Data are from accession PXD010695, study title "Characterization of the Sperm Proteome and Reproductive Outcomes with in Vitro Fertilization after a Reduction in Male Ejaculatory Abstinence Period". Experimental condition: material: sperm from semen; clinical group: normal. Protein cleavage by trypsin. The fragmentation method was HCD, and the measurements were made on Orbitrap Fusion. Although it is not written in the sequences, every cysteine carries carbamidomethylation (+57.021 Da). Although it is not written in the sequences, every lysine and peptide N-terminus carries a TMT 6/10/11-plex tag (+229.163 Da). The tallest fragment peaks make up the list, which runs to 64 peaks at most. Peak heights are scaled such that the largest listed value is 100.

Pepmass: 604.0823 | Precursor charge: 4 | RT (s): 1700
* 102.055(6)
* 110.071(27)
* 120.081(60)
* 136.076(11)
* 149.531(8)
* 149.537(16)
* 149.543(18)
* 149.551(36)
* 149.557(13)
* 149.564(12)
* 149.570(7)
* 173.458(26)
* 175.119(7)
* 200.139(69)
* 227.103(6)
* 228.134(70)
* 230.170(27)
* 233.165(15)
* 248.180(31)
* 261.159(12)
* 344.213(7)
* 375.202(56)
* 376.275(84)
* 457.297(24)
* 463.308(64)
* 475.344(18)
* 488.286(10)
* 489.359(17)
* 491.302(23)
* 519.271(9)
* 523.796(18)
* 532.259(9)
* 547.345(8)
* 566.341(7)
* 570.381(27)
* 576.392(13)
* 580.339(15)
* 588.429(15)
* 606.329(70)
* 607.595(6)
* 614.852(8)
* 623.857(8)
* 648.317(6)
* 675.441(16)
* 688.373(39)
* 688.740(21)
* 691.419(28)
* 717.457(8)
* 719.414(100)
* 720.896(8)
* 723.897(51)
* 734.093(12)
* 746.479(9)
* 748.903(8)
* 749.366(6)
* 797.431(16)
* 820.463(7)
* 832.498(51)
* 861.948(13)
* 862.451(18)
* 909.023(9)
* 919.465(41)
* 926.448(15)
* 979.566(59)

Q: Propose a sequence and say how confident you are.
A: ETDKNISEAFEDLSK, near certain

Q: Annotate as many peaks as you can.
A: {"y1": 376.28, "y2": 463.31, "y3": 576.39, "y4": 691.42, "y5": 820.46, "b5++": 523.80, "b6++": 580.34, "b7++": 623.86, "b8++": 688.37, "b9++": 723.90, "b10++": 797.43, "b11++": 861.95, "b12++": 919.47, "b7-H2O++": 614.85, "E immonium": 102.06, "F immonium": 120.08, "intact tag": 230.17, "b11++ isotope": 862.45}